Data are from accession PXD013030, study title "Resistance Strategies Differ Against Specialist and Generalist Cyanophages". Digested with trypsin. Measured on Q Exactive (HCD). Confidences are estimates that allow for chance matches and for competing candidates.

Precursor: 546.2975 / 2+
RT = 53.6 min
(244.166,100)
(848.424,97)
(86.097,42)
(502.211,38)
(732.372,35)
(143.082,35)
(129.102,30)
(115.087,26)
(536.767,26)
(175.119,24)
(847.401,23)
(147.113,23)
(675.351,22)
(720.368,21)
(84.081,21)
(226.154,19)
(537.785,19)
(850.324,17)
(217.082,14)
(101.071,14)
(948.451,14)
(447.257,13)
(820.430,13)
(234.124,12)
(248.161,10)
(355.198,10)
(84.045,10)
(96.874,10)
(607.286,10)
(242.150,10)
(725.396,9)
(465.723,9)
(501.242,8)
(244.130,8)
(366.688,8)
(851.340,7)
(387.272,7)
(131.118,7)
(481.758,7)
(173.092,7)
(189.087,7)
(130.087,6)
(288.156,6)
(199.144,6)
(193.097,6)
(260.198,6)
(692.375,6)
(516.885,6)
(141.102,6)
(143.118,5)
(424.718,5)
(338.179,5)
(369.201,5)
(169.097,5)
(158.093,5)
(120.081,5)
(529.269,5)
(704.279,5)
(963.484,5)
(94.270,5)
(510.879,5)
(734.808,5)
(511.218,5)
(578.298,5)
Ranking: {"(cam)-YRETIQPK": "possible, 40%", "YRE(cam)TIQPK": "unlikely, 15%"}
The doubt is over which residue is modified.
Measured neutral mass: 1090.580 Da
Fragment matches (top candidate):
imm E-H2O: 84.05
imm K-NH3: 84.08
imm L/I: 86.10
imm Q: 101.07
y1-H2O: 129.10
y1-NH3: 130.09
y1: 147.11
a1: 193.10
y2-H2O: 226.15
y2: 244.17
y3-NH3: 355.20
b6 2+: 424.72
p-NH3 2+: 537.79
b4: 607.29
a5: 692.38
b5: 720.37
a6: 820.43
b6: 848.42